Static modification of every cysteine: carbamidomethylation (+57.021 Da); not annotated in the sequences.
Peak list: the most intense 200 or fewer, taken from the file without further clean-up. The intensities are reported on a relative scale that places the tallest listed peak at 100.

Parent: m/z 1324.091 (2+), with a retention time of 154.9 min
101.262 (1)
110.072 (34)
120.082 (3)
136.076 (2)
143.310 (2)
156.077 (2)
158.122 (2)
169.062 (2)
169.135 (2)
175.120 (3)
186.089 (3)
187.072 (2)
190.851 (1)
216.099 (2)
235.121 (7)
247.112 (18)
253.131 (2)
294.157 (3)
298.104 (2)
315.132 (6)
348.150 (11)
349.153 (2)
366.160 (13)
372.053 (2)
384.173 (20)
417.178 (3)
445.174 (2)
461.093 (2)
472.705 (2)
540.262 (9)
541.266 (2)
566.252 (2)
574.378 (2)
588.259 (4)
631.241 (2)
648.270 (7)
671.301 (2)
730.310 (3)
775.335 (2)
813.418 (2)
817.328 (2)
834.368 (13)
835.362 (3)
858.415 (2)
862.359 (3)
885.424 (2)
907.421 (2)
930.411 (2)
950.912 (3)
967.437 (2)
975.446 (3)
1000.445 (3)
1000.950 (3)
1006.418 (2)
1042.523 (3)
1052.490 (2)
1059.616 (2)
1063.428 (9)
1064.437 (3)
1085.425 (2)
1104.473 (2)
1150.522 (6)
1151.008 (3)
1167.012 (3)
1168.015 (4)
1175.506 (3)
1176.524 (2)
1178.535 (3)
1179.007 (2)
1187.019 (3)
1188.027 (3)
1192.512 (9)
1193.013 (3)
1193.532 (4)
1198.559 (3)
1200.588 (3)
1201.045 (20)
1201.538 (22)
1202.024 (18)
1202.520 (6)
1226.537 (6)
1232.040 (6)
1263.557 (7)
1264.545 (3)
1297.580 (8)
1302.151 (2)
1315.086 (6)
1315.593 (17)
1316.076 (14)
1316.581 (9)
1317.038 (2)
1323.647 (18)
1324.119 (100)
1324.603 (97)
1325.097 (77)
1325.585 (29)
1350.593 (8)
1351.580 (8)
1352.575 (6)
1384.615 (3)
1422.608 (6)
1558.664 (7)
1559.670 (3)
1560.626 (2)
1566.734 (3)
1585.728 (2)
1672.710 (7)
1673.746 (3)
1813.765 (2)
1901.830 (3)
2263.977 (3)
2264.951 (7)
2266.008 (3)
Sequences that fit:
  ANEFGEVDLNHASSLGGDYMGVHPM, probability 99%
Monoisotopic mass: 2646.1479 Da; Intensity explained: 39%; Cleavages seen: 18 of 24
Fragment ions: 110.072 [imm(H)], 120.082 [imm(F)], 136.076 [imm(Y)], 169.062 [b2-NH3], 186.089 [b2], 187.072 [internal GE], 235.121 [internal HP], 247.112 [y2], 294.157 [internal GVH], 298.104 [b3-NH3], 315.132 [b3], 366.160 [y3-H2O], 384.173 [y3], 445.174 [b4-NH3], 540.262 [y5], 541.266 [y5 13C], 631.241 [b6-NH3], 648.270 [b6], 671.301 [y6], 730.310 [b7-NH3], 834.368 [y7], 862.359 [b8], 907.421 [b18++], 950.912 [y18++], 975.446 [b9], 1000.445 [y19++], 1000.950 [y19++ 13C], 1006.418 [y9], 1063.428 [y10], 1064.437 [y10 13C], 1167.012 [y22++], 1176.524 [y11], 1192.512 [b23-NH3++], 1193.013 [b23-NH3++ 13C], 1198.559 [a11], 1201.045 [b23++], 1201.538 [b23++ 13C], 1226.537 [b11], 1263.557 [y12], 1297.580 [b12], 1315.086 [precursor-H2O++], 1315.593 [precursor-NH3++], 1350.593 [y13], 1384.615 [b13], 1558.664 [y15], 1559.670 [y15 13C], 1566.734 [b15-H2O], 1672.710 [y16], 1813.765 [b18], 2263.977 [b22]

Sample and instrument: The sample was obtained from Homo sapiens. Experimental condition: method: Q Exactive, LC-MS/MS. Fragmentation used: HCD.